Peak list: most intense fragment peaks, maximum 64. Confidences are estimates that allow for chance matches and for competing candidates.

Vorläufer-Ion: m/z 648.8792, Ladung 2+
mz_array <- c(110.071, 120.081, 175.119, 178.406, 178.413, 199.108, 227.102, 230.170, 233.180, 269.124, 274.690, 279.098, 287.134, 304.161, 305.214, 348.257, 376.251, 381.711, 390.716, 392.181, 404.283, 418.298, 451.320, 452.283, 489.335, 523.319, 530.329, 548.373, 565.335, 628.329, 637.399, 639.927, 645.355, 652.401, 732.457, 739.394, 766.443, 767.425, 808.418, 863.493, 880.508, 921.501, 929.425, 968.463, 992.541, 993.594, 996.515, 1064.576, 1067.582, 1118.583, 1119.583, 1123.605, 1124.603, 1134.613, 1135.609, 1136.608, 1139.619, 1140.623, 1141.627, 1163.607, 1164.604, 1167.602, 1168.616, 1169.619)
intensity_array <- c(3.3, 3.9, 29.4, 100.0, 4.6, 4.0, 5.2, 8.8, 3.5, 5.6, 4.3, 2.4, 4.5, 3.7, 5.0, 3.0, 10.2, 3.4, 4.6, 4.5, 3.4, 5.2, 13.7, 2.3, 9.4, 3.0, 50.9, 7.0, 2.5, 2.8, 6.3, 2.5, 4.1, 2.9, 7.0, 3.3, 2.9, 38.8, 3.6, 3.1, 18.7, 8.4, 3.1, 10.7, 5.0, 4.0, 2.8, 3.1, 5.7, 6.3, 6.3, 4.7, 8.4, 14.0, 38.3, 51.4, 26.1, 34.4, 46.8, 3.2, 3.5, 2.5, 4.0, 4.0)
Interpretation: (tmtpro)-AIYDLIER 99%
Chemical formula: C53[13C]7H98N12[15N]2O17; Calculated monoisotopic mass: 1295.7410 Da; Error: +2.2 ppm; Explained intensity: 29%; Bonds covered: 7 of 7; Taxon: Homo sapiens; Measured neutral mass: 1295.744 Da; Order taken from the database: none
Assigned peaks: 175.119 y1, 304.161 y2, 530.329 y4, 645.355 y5, 808.418 y6, 921.501 y7, 376.251 b1, 489.335 b2, 652.401 b3, 767.425 b4, 880.508 b5, 993.594 b6, 287.134 y2-17, 628.329 y5-17, 348.257 a1, 392.181 int IYD, 305.214 whole tag

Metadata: The sample derives from Homo sapiens. Cleaved with trypsin. Data were collected with HCD fragmentation on Orbitrap Fusion Lumos.